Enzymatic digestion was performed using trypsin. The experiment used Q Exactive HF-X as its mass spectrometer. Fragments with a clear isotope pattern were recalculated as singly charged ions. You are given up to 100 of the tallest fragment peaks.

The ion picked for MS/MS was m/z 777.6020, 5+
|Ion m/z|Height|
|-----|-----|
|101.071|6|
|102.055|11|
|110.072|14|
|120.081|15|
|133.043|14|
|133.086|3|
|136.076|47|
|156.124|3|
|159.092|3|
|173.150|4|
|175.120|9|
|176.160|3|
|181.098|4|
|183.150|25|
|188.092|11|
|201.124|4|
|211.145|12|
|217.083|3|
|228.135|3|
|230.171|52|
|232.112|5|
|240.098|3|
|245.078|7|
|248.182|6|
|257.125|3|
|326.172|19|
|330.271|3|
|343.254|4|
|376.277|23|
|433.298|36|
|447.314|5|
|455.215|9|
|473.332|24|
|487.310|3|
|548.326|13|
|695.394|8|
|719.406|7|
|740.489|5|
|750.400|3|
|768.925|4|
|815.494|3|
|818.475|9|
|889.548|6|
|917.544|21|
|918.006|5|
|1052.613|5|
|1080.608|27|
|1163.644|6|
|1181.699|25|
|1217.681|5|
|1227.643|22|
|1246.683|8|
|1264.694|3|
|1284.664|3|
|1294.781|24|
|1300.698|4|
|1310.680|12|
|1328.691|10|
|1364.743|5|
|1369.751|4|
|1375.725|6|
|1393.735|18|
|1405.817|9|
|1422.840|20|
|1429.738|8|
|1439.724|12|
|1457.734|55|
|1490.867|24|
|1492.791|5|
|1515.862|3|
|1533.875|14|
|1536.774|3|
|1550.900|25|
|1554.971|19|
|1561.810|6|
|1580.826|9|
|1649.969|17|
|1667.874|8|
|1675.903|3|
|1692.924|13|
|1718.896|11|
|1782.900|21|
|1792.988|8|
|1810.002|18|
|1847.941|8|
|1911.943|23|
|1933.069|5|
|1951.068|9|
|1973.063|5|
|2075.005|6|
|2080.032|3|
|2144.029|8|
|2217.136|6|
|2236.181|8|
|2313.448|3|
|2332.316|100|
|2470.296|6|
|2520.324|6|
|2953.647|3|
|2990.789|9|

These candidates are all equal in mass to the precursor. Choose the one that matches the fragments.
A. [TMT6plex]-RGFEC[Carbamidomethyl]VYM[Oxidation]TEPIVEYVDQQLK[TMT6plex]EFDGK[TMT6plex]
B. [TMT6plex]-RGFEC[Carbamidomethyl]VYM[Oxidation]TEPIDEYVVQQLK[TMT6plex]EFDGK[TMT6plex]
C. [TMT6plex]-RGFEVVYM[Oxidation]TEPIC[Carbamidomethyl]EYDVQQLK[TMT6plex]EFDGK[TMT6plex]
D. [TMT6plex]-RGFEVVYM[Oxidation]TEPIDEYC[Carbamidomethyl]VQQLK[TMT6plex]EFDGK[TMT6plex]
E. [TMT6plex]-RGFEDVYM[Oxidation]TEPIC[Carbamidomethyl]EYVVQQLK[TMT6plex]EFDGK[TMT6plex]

The answer is [TMT6plex]-RGFEVVYM[Oxidation]TEPIDEYC[Carbamidomethyl]VQQLK[TMT6plex]EFDGK[TMT6plex], option D.

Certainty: 99%
Peak identities: imm Q at 101.07 | imm E at 102.06 | imm F at 120.08 | imm C(cam) at 133.04 | imm Y at 136.08 | int PI-CO at 183.15 | int PI at 211.15 | int DE-CO at 217.08 | int VQ at 228.14 | intact tag at 230.17 | int DE at 245.08 | int QQ at 257.13 | int PID at 326.17 | y1 at 376.28 | y2 at 433.30 | int EPID at 455.22 | int K[TMT6plex]E at 487.31 | y3 at 548.33 | y4 at 695.39 | b4 at 719.41 | b5 at 818.48 | a6 at 889.55 | b6 at 917.54 | a7 at 1052.61 | b7 at 1080.61 | b8-CH4SO at 1163.64 | y6 at 1181.70 | b8 at 1227.64 | b9-CH4SO at 1264.69 | y7 at 1294.78 | a9 at 1300.70 | b9-H2O at 1310.68 | b9 at 1328.69 | b10-CH4SO at 1393.74 | y8-NH3 at 1405.82 | y8 at 1422.84 | a10 at 1429.74 | b10-H2O at 1439.72 | b10 at 1457.73 | y9-NH3 at 1533.88 | b11-H2O at 1536.77 | y9 at 1550.90 | y10 at 1649.97 | b12 at 1667.87 | b13-CH4SO at 1718.90 | b13 at 1782.90 | y11-NH3 at 1792.99 | y11 at 1810.00 | b14-CH4SO at 1847.94 | b14 at 1911.94 | y12 at 1973.06 | b15 at 2075.01 | y14 at 2217.14